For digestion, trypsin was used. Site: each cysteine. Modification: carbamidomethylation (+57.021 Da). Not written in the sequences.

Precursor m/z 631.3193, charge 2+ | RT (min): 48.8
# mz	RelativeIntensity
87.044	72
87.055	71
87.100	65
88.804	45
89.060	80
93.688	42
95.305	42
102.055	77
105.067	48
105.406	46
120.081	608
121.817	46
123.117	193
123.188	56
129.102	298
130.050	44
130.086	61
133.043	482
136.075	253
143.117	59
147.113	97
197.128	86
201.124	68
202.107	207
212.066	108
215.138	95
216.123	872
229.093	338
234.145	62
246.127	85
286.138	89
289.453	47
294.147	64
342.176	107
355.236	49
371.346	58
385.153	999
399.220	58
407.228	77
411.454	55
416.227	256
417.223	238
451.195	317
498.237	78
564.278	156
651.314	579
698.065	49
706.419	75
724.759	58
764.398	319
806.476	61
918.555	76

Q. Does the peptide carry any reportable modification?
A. Yes: cyclisation to pyroglutamate on the N-terminus.

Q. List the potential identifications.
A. [Gln->pyro-Glu]-QLCLISLGCSK (near certain, 99%)

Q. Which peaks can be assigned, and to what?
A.
129.102: y1-18
130.086: y1-17
133.043: C(cam) immonium
147.113: y1
197.128: a2
234.145: y2
385.153: b3
451.195: y4
498.237: b4
564.278: y5
651.314: y6
764.398: y7